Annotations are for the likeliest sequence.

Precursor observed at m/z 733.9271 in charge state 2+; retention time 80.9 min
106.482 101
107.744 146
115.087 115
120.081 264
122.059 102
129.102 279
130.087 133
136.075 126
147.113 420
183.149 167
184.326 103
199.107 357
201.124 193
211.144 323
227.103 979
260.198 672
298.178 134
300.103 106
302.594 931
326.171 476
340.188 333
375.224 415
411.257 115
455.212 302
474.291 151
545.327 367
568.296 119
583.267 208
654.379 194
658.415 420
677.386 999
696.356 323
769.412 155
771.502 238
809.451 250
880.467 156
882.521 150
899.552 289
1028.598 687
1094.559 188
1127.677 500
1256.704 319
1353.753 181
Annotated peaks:
  147.11 y1
  260.20 y2
  375.22 y3
  474.29 y4
  545.33 y5
  658.42 y6
  771.50 y7
  899.55 y8
  1028.60 y9
  1127.68 y10
  1256.70 y11
  1353.75 y12
  677.39 y12²⁺
  211.14 b2
  340.19 b3
  568.30 b5
  696.36 b6
  809.45 b7
  129.10 y1-H2O
  130.09 y1-NH3
  882.52 y8-NH3
  183.15 a2
  199.11 internal PE-CO
  227.10 internal PE
  326.17 internal PEV
  455.21 internal PEVE
ID: IPEVEQLLAVDLK
How sure: 99%
Other possibilities: none
Modifications: none | Monoisotopic mass: 1465.8392 Da | Matched intensity: 75% | Bonds covered: 12 of 12 | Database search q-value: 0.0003 | Protein match: Nephrocystin 3-like N-terminal domain-containing protein (ASPBRDRAFT_162737, A0A1L9U5M6) | Residues: 558-570 | Species: Aspergillus brasiliensis | Precursor neutral mass: 1465.840 Da

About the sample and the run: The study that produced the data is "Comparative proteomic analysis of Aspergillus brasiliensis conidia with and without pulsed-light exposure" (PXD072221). The material is from Aspergillus brasiliensis CBS 101740. Sample details: strain: CBS 101740; material: conidia; treatment: untreated control; dose: 0 J/cm2. Peptides were generated by digestion with trypsin. Run on Q Exactive HF.